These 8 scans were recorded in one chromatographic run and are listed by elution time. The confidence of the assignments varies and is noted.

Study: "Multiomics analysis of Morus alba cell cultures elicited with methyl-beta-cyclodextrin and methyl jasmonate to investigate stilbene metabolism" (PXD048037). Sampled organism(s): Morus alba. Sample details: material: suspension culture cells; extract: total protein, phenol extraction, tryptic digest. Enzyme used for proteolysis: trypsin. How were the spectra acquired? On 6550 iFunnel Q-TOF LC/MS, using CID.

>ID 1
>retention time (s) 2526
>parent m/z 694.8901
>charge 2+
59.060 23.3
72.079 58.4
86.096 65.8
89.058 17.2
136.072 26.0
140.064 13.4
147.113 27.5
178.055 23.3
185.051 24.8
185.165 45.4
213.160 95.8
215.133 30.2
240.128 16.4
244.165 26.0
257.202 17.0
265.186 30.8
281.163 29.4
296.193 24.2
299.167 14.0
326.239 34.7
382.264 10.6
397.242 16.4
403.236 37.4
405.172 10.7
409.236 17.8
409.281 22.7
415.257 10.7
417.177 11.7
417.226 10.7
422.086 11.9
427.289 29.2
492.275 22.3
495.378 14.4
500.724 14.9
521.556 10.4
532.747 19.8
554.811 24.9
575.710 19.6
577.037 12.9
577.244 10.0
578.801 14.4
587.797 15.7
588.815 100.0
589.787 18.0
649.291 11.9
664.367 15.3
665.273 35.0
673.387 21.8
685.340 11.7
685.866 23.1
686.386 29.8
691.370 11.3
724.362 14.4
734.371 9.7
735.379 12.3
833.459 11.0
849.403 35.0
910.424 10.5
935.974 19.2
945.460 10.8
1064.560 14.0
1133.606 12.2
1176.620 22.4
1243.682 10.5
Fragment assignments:
ion	m/z
y1 +K	147.11
y4 +SSK[+43.0058]	492.28
y6 +NQ	734.37
y7 +D	849.40
y10 +LTI	1176.62
y10++	588.82
b2 +IV	213.16
b3 +L	326.24
b4 +T	427.29
y8-NH3	945.46
b4-H2O	409.28
a2	185.17
parent-NH3++	686.39
V immonium	72.08
L/I immonium	86.10
Rank 1: IVLTIDNQSSK[+43.0058]K - 0.75; else IVLTIDNQSSKK[+43.0058] - 0.10
Positional isomers that this scan does not fully resolve.

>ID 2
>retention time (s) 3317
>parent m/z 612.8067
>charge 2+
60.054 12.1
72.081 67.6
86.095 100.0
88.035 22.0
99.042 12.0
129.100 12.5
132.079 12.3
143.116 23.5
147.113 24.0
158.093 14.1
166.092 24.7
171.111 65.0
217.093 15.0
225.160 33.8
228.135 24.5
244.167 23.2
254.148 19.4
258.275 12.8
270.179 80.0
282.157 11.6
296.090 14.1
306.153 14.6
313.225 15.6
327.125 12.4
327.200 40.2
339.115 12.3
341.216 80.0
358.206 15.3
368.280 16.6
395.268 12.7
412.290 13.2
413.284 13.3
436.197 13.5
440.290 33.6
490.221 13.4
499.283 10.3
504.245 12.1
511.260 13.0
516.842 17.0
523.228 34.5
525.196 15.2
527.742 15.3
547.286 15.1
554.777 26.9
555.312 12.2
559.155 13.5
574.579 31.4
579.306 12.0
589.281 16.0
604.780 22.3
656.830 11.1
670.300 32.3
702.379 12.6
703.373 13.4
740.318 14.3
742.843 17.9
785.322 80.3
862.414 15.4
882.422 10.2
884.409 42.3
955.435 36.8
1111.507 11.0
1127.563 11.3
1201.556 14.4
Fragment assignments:
ion	m/z
y4	436.20
y5 +S	523.23
y6 +F	670.30
y7 +D	785.32
y8 +V	884.41
y9 +A	955.44
y11 +GV	1111.51
b2 +IG	171.11
b3 +V	270.18
b4 +A	341.22
b5 +V	440.29
b6 +D	555.31
b7 +F	702.38
y1-NH3	158.09
a2	143.12
a4	313.23
a5	412.29
int(GVA)	228.14
int(GVAV)	327.20
V immonium	72.08
L/I immonium	86.10
Rank 1: IGVAVDFSACSR - 0.99
Bond coverage: 8 of 11

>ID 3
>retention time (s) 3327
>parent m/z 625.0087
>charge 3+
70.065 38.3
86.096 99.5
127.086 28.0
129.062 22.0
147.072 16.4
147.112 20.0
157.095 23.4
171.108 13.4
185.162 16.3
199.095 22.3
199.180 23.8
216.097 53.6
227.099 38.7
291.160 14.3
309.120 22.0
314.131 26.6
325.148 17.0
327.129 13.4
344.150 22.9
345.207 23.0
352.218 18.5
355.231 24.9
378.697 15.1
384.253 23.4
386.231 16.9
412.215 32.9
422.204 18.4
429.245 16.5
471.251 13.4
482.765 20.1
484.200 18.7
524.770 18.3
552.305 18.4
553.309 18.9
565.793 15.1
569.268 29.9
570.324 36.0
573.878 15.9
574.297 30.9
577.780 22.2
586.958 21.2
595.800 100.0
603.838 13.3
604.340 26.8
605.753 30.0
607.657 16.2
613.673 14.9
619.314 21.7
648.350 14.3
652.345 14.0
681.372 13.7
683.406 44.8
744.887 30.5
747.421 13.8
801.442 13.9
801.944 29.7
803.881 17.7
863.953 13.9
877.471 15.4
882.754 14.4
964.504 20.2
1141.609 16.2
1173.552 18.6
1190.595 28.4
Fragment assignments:
ion	m/z
y8	877.47
y9 +S	964.50
y11 +PE	1190.60
y11++	595.80
y12++ +L	652.35
y16+++	553.31
b2 +TN	216.10
b4 +AG	344.15
b6 +IL	570.32
b7 +L	683.41
b4-NH3	327.13
b6-H2O	552.31
b13-NH3++	648.35
int(PES)	314.13
int(AGIL)	355.23
P immonium	70.07
L/I immonium	86.10
Rank 1: TNAGILLPESSTKLNSGK[+43.0058] - 0.30; else TNAGILLPESSTK[+43.0058]LNSGK - 0.05
Positional isomers that this scan does not fully resolve.

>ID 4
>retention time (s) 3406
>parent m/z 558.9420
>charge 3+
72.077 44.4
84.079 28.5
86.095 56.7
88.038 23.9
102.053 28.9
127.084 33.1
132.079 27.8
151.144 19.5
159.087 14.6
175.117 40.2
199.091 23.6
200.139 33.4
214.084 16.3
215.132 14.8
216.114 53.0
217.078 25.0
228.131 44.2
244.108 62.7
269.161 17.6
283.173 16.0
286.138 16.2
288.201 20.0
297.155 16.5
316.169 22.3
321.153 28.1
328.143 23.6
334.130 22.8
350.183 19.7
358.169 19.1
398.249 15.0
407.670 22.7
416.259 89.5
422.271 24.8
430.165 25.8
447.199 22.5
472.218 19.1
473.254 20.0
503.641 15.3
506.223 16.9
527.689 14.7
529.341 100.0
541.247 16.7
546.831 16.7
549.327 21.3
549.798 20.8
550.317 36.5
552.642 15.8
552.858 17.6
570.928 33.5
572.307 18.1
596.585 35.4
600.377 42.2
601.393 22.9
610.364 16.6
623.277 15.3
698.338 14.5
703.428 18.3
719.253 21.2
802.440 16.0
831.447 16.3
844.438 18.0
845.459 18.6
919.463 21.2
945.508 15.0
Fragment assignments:
ion	m/z
y1 +R	175.12
y2 +L	288.20
y3 +Q	416.26
y4 +L	529.34
y5 +A	600.38
y7 +DE	844.44
y8 +T	945.51
y8++	473.25
b2 +GW	244.11
b4 +DA	430.17
y3-H2O	398.25
b7-NH3++	407.67
a2	216.11
int(DAK[+43.0058])	358.17
L/I immonium	86.10
D immonium	88.04
E immonium	102.05
Rank 1: GWDAK[+43.0058]ETDEALQLR - 0.90
Bond coverage: 9 of 13

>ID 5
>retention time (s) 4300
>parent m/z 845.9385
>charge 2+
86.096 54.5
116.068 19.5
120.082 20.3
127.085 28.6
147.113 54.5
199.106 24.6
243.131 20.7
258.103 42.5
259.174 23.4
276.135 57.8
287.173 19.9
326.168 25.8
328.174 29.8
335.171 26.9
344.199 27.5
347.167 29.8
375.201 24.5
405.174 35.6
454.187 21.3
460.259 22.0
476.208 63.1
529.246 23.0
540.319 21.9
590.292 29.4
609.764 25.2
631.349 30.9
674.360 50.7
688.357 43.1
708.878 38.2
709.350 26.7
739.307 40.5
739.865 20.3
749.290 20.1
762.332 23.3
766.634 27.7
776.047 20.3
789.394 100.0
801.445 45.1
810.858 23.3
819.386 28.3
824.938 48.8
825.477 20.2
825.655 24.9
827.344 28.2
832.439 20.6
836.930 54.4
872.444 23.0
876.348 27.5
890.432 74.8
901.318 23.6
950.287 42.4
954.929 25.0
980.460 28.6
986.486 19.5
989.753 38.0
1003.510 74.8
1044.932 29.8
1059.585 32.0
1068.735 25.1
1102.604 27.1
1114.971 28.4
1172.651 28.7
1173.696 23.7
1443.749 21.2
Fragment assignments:
ion	m/z
y1 +K	147.11
y3 +GM	335.17
y6 +PAK[+43.0058]	674.36
y7 +D	789.39
y8 +T	890.43
y9 +L	1003.51
y10 +V	1102.60
b3 +AFG	276.14
b4 +A	347.17
b5 +E	476.21
b7 +LV	688.36
b8 +L	801.45
y8-H2O	872.44
y9-NH3	986.49
parent-H2O++	836.93
int(FGAE)	405.17
L/I immonium	86.10
F immonium	120.08
Rank 1: AFGAELVLTDPAK[+43.0058]GMK - 0.90
Bond coverage: 10 of 15

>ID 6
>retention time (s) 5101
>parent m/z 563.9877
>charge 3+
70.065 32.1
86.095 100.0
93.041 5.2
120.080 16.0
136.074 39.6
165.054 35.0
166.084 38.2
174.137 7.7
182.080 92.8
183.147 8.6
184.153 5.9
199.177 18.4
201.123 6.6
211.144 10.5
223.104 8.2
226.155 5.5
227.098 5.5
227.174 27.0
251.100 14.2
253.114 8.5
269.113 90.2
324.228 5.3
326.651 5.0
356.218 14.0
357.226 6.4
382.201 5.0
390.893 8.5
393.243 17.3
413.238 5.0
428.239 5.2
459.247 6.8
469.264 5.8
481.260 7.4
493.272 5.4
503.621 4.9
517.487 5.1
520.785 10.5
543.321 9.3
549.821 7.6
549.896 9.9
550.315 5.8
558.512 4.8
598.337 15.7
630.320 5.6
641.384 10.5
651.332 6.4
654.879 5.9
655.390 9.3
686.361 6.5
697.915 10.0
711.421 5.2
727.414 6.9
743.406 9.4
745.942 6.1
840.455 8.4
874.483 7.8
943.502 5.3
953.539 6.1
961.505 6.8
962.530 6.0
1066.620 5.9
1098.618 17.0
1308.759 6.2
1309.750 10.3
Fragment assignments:
ion	m/z
y1 +Y	182.08
y2 +S	269.11
y3 +I	382.20
b2 +LL	227.17
b3 +E	356.22
b9	1098.62
b9++	549.82
b10++ +P	598.34
b11 +I	1308.76
b11++	654.88
b12++ +I	711.42
y2-H2O	251.10
b13-H2O++	745.94
a2	199.18
int(IS)	201.12
int(PI)	211.14
int(PII)	324.23
int(PIKEQF)	743.41
P immonium	70.07
L/I immonium	86.10
F immonium	120.08
Y immonium	136.07
Rank 1: LLEPIKEQFPIISY - 0.70; else LLEPIKEQFPILSY - 0.25
Leucine and isoleucine cannot be told apart here.

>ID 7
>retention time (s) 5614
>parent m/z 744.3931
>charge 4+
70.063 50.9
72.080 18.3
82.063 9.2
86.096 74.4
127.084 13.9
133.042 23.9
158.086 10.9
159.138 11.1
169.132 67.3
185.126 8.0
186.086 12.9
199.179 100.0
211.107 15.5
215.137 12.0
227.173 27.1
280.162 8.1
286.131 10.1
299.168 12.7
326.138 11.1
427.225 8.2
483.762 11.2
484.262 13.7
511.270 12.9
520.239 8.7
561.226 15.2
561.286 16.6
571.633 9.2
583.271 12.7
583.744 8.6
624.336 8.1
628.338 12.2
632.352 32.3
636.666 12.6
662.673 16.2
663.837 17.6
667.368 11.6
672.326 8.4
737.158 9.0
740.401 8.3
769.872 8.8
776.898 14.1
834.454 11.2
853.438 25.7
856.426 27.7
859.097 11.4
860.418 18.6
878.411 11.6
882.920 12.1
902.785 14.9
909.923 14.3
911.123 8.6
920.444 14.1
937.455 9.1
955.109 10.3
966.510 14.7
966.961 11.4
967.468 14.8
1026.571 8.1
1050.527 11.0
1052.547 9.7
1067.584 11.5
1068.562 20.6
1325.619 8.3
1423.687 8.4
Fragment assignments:
ion	m/z
y5	583.27
y7 +VK[+43.0058]	853.44
y7++	427.23
y8 +I	966.51
y8++	483.76
y9 +T	1067.58
y11++ +PV	632.35
y13++ +EC[+57.0215]	776.90
b2 +LI	227.17
b16++	856.43
y9-NH3	1050.53
y15-NH3++	860.42
b5-H2O	484.26
b10-NH3++	511.27
b13-H2O++	667.37
b20-H2O++	1052.55
a2	199.18
int(LA)	185.13
int(TI)	215.14
P immonium	70.06
V immonium	72.08
L/I immonium	86.10
C(cam) immonium	133.04
Rank 1: LIMGSVSNHVISLAEC[+57.0215]PVTIVK[+43.0058]DSSFK - 0.30; else LIMGSVSNHVISLAEC[+57.0215]PVTIVKDSSFK[+43.0058] - 0.05
Positional isomers that this scan does not fully resolve.

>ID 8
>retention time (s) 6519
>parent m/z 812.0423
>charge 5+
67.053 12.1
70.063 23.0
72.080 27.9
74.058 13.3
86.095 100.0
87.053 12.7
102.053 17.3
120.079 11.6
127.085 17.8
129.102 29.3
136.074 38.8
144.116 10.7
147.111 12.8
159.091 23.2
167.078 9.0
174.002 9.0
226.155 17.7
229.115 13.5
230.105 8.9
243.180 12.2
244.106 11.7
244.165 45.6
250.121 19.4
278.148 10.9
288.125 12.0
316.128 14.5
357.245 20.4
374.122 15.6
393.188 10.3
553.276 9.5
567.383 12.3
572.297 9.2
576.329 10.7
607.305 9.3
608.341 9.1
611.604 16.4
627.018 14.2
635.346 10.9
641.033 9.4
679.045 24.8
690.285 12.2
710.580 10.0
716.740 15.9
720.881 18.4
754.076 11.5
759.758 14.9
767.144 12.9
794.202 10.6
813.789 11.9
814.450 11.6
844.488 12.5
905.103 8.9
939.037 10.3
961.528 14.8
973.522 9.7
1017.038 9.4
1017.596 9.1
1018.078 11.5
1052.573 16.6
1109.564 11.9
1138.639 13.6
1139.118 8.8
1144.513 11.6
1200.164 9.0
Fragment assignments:
ion	m/z
y1 +K	147.11
y2 +P	244.17
y3 +L	357.25
y5 +PI	567.38
y7 +NY	844.49
y8 +E	973.52
b17+++	641.03
b18++ +I	1017.60
b20++ +LE	1138.64
b21+++ +Y	813.79
b28+++	1109.56
y1-H2O	129.10
y2-H2O	226.16
b2-H2O++	127.09
a2	243.18
int(WE)	316.13
P immonium	70.06
V immonium	72.08
L/I immonium	86.10
E immonium	102.05
Y immonium	136.07
W immonium	159.09
Rank 1: K[+43.0058]VPVLVHHDKPLAESQVILEYIDETWENYPILPK - 0.25